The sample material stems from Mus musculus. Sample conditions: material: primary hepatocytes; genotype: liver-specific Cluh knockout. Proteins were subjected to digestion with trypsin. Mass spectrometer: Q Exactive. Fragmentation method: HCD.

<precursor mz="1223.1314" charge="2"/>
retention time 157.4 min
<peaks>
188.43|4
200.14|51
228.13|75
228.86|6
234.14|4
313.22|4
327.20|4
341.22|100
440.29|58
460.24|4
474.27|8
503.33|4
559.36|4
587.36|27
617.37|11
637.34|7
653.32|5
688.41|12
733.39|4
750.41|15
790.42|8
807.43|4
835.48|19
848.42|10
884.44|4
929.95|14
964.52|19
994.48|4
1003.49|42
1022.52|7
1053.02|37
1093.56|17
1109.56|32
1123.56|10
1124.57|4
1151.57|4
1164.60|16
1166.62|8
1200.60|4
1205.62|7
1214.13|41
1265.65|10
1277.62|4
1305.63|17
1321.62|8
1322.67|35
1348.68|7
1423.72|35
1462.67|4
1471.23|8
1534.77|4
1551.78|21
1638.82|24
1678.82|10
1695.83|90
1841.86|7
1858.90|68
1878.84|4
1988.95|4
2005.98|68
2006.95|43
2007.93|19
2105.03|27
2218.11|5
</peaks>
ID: NIIVFYGSQTGTAEEFANRLSK
Confidence in the match: 0.99
Theoretical neutral mass: 2444.2336 Da; Precursor error: +6.0 ppm; Matched intensity: 86%; Bond coverage: 18 of 21; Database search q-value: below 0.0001; Precursor neutral mass: 2444.248 Da; Residues the ladder does not order: N1-I2, R19-L20, S21-K22
Assigned peaks:
200.14	a2
228.13	b2
234.14	y2
313.22	a3
341.22	b3
440.29	b4
503.33	y4
559.36	a5
587.36	b5
617.37	y5
653.32	y12-17^2
688.41	y6
733.39	b6-17
750.41	b6
790.42	b7-17
807.43	b7
835.48	y7
848.42	y16^2
929.95	y17^2
964.52	y8
994.48	y18-18^2
1003.49	y18^2
1053.02	y19^2
1093.56	y9
1109.56	y20^2
1164.60	y10
1214.13	precursor-18^2
1265.65	y11
1305.63	y12-17
1322.67	y12
1423.72	y13
1534.77	y14-17
1551.78	y14
1638.82	y15
1678.82	y16-17
1695.83	y16
1841.86	y17-17
1858.90	y17
1988.95	y18-17
2005.98	y18
2105.03	y19
2218.11	y20